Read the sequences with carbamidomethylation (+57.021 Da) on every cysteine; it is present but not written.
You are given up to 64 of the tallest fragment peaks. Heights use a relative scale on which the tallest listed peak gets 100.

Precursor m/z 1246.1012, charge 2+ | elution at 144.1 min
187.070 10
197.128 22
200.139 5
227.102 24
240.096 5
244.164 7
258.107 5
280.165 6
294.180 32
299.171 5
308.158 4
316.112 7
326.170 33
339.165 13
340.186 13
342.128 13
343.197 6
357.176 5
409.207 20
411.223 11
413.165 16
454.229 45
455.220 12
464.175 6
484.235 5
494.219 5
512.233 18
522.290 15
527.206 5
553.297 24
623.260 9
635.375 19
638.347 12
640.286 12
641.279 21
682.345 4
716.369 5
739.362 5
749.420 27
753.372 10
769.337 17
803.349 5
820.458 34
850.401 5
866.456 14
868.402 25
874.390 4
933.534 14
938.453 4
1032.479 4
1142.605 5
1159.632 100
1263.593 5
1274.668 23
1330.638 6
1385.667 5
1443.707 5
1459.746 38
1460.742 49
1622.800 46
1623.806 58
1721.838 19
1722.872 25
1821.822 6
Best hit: ADEPVEQVYGQDPEIANLLDFK at M+1
Certainty: 60%
Close rivals: ADEPVEQVYGQ[+0.9840]DPEIANLLDFK (prob. 25%)
Matched peaks (best match):
187.070 10 b2
197.128 22 int PV
200.139 5 unassigned
227.102 24 int EP
240.096 5 int EQ-18
244.164 7 unassigned
258.107 5 int EQ
280.165 6 unassigned
294.180 32 y2
299.171 5 int IAN
308.158 4 int EPV-18
316.112 7 b3
326.170 33 int EPV
339.165 13 int VEQ-18
340.186 13 int PEI
342.128 13 int DEP
343.197 6 unassigned
357.176 5 int VEQ
409.207 20 y3
411.223 11 int PEIA
413.165 16 b4
454.229 45 int PVEQ
455.220 12 unassigned
464.175 6 int YGQD
484.235 5 a5
494.219 5 b5-18
512.233 18 b5
522.290 15 y4
527.206 5 unassigned
553.297 24 int PVEQV
623.260 9 b6-18
635.375 19 y5
638.347 12 int PEIANL
640.286 12 unassigned
641.279 21 b6
682.345 4 unassigned
716.369 5 unassigned
739.362 5 unassigned
749.420 27 y6
753.372 10 unassigned
769.337 17 b7
803.349 5 unassigned
820.458 34 y7
850.401 5 unassigned
866.456 14 unassigned
868.402 25 b8
874.390 4 unassigned
933.534 14 y8
938.453 4 unassigned
1032.479 4 unassigned
1142.605 5 y10-17
1159.632 100 y10
1263.593 5 unassigned
1274.668 23 y11
1330.638 6 unassigned
1385.667 5 unassigned
1443.707 5 unassigned
1459.746 38 y13
1460.742 49 y13 M+1
1622.800 46 y14
1623.806 58 y14 M+1
1721.838 19 unassigned
1722.872 25 unassigned
1821.822 6 unassigned

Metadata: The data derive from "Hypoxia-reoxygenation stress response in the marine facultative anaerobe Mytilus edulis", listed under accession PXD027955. Species of origin: Mytilus edulis. Recorded for this sample: material: digestive gland mitochondria; extract: phosphoprotein enrichment; treatment: hypoxia-reoxygenation (10 min anoxia, 15 min reoxygenation). Enzyme: trypsin. Measurements were performed with Q Exactive as the instrument.